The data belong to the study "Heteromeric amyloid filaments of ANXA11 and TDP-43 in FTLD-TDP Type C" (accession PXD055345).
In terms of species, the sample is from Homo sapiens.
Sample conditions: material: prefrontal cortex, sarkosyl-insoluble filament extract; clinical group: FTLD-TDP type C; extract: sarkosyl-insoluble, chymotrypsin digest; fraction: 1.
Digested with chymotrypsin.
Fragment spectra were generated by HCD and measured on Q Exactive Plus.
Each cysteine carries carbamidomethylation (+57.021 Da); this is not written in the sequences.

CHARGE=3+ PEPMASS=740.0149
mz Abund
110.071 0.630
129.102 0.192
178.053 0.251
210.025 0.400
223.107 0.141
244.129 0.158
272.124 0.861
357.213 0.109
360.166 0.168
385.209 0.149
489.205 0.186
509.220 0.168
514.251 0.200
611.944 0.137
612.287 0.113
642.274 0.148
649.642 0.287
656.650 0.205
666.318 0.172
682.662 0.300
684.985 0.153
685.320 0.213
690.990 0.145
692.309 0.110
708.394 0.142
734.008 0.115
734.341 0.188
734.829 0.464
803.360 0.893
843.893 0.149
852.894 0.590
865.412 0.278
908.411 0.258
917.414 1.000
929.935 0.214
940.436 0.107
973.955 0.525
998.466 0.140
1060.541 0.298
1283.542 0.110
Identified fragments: y15++ at 917.414 | y13++ at 803.360 | b3 at 272.124 | imm H at 110.071 | y14++ at 852.894 | y16++ at 973.955 | y12++ at 734.829 | y17+++ at 682.662 | y16+++ at 649.642 | b15++ at 865.412 | y15-H2O++ at 908.411 | b16++ at 929.935 | b5 at 514.251 | prec-NH3+++ at 734.341 | y4 at 489.205 | y8++ at 509.220 | y3 at 360.166 | a3 at 244.129 | b4 at 385.209 | y14-H2O++ at 843.893 | y10++ at 642.274 | y2 at 223.107 | b17++ at 998.466 | prec-H2O+++ at 734.008 | y10 at 1283.542 | a4 at 357.213
Assignment: GDVIEVHGKHEERQDEHGF
Certainty: secure
Competing matches: -
Calculated monoisotopic mass: 2217.0199 Da; Mass error: +1.3 ppm; Matched intensity: 76%; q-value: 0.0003; Protein: Alpha-crystallin B chain (CRYAB, P02511); Residues: 95-113; Organism: Homo sapiens; Observed mass: 2217.023 Da; Order not shown by the fragments: G1-D2, G8-K9, H10-E11, E12-D15, G18-F19